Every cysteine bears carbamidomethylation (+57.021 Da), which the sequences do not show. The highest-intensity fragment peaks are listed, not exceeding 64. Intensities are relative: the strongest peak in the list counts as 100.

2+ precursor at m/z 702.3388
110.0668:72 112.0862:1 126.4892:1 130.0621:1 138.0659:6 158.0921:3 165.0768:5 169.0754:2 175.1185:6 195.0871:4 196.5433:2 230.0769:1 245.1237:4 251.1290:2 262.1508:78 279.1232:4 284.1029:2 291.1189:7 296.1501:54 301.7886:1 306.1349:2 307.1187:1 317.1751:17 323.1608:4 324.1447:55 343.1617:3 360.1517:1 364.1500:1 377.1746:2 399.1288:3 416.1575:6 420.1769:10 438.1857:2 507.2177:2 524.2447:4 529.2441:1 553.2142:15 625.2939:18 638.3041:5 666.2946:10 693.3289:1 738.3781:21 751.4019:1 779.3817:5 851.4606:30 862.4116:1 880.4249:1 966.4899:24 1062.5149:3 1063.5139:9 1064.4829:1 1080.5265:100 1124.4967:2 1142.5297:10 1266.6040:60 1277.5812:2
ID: HWNDIITFDSR
Confidence: 0.99
Modifications: none
Formula: C63H90N18O19
Monoisotopic mass: 1402.6630 Da
Precursor mass error: +0.1 ppm
Matched intensity: 80%
Cleavages seen: 10 of 10
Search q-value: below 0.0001
From protein: Peroxisomal hydratase-dehydrogenase-epimerase (SMACR_09269, A0A8S8ZHD1)
Residues: 567-577
Precursor neutral mass: 1402.663 Da
Peaks accounted for: imm(R-NH3) = 112.0862, y1-NH3 = 158.0921, y1 = 175.1185, internal-ND = 230.0769, y2-NH3 = 245.1237, y2 = 262.1508, a2 = 296.1501, b2-H2O = 306.1349, b2 = 324.1447, internal-NDI = 343.1617, y3-NH3 = 360.1517, internal-TFD = 364.1500, y3 = 377.1746, internal-WND = 416.1575, b3-H2O = 420.1769, b3 = 438.1857, y4-NH3 = 507.2177, y4 = 524.2447, b4 = 553.2142, y5 = 625.2939, a5 = 638.3041, b5 = 666.2946, p-H2O^2+ = 693.3289, y6 = 738.3781, b6 = 779.3817, y7 = 851.4606, b7-H2O = 862.4116, b7 = 880.4249, y8 = 966.4899, y9-H2O = 1062.5149, y9-NH3 = 1063.5139, y9 = 1080.5265, b9-H2O = 1124.4967, b9 = 1142.5297, y10 = 1266.6040

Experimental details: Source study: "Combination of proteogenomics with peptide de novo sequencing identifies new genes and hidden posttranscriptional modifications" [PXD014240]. The sample analysed here came from Sordaria macrospora. Sample conditions: strain: R19027 (wild type); genotype: wild type; genome: PRJNA391581; material: mycelium; time: 7 days; medium: BMM liquid medium; method: trypsin digestion, pH 8. Digestion of the proteins employed trypsin.